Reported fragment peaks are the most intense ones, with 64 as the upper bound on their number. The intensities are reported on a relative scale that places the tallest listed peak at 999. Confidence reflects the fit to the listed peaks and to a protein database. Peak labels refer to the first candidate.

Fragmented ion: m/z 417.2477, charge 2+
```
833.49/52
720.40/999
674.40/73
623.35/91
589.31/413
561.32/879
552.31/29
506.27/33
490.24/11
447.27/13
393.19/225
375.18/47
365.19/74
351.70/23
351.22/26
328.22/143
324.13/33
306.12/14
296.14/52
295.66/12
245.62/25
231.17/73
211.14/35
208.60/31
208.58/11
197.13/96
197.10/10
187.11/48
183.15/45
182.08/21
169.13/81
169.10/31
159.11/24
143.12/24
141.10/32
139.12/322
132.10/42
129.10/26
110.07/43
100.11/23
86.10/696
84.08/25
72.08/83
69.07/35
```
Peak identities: y_1 = 132.10, y_2 = 231.17, y_3 = 328.22, y_5 = 552.31, y_6 = 623.35, y_7 = 720.40, b_2 = 211.14, b_5 = 506.27, b_7 2+ = 351.70, y_4-H2O = 447.27, a_2 = 183.15, precursor = 833.49, internal PA-CO = 141.10, internal PA = 169.10, internal PV-CO = 169.13, internal PV = 197.13, internal ASH = 296.14, internal PASH = 393.19, internal PASHP = 490.24, internal PASHPV = 589.31, immonium V = 72.08, immonium L/I = 86.10, immonium H = 110.07
Rank 1: IPASHPVL
Estimated confidence: high, 99%
Elemental formula: C39H64N10O10 | Intensity explained: 65% | Bonds covered: 6 of 7 | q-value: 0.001 | Protein's organism: Homo sapiens | Neutral mass: 832.481 Da

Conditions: The specimen is from Homo sapiens. Experimental condition: material: lung tumor tissue; clinical group: non-small cell lung carcinoma; extract: MHC class I immunoprecipitation (W6/32), eluted peptides. Proteolytic digestion was not part of the sample preparation. Tandem mass spectra were obtained on orbitrap.